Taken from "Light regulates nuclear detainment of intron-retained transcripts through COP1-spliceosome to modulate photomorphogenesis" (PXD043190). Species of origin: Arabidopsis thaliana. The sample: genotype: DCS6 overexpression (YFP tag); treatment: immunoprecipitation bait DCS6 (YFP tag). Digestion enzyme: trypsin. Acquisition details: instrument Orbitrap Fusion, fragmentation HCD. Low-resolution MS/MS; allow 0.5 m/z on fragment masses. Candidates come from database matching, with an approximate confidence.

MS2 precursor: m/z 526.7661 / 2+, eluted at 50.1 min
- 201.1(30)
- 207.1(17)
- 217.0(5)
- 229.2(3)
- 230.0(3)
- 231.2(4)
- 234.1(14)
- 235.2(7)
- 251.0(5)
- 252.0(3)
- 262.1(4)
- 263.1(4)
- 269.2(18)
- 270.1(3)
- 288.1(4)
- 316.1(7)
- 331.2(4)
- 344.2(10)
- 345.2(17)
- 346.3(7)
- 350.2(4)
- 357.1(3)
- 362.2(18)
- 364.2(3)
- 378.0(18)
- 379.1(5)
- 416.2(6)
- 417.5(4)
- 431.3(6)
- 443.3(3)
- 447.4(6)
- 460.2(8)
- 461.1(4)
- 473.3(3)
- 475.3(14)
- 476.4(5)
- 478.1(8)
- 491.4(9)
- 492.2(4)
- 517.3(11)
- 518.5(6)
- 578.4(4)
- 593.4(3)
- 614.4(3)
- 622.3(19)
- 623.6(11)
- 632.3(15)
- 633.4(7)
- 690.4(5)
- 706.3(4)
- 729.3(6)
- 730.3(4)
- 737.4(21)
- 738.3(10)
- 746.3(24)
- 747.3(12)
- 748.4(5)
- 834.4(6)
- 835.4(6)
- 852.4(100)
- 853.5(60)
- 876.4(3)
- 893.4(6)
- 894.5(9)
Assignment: SLDDFIQSK
Probability correct: 99%
PTMs: none; Elemental formula: C46H73N11O17; Theoretical neutral mass: 1051.5186 Da; Mass error: -0.9 ppm; Intensity explained: 51%; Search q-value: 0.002; Observed mass: 1051.518 Da; Peptide ends: one end was not made by the enzyme
Ion assignments: {"y7": 852.4, "y7+i": 853.5, "b2": 201.1, "y6": 737.4, "y5": 622.3, "y3": 362.2, "y3-NH3": 345.2, "y4": 475.3, "y2": 234.1, "y6+i": 738.3, "y3-H2O": 344.2, "b3": 316.1, "y7-H2O": 834.4, "y4+i": 476.4, "b5": 578.4, "a3": 288.1}